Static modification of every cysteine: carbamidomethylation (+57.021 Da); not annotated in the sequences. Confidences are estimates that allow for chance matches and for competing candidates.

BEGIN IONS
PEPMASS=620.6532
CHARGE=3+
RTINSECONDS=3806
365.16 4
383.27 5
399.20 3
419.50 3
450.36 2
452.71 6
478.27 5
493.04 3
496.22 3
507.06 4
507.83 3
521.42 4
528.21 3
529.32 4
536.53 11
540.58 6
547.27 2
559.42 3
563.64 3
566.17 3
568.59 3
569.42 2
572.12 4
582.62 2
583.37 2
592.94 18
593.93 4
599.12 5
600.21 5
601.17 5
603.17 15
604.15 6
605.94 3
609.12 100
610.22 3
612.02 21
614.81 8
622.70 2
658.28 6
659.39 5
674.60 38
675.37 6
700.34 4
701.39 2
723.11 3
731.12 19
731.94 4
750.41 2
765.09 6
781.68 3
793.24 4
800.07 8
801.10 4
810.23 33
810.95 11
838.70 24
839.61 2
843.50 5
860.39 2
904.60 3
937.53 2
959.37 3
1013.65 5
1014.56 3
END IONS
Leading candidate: QLGTLYLSFHTAEHSR
Probability: 0.99
Modified residues: none; Formula: C83H126N24O25; Precursor error: +2.8 ppm; Backbone bonds with an ion: 8 of 15; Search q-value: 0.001; Stretches of unproven order: Q1-L2, G3-T4, S8-H10, T11-A12, H14-R16
Annotation: 399.20 y3, 528.21 y4, 536.53 y9++, 592.94 y10++, 674.60 y11++, 700.34 y6, 701.39 y6 13C, 731.12 y12++, 810.23 y14++

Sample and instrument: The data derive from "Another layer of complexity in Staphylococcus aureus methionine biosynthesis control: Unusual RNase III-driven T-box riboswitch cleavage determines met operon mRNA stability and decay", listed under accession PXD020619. Sampled organism(s): Staphylococcus aureus subsp. aureus str. Newman. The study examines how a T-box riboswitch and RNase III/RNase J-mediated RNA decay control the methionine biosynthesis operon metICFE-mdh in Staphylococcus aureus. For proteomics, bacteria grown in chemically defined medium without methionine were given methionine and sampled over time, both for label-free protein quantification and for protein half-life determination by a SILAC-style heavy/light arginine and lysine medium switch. Conditions of this sample: strain: Newman; material: cells; medium: chemically defined medium without methionine; treatment: methionine addition after methionine deprivation; dose: 10 mM methionine; time: 240 min after methionine addition; method: Orbitrap Elite, label-free. Enzymatic digestion was performed using trypsin. Precursor fragmentation: CID. Fragment tolerance: 0.5 m/z.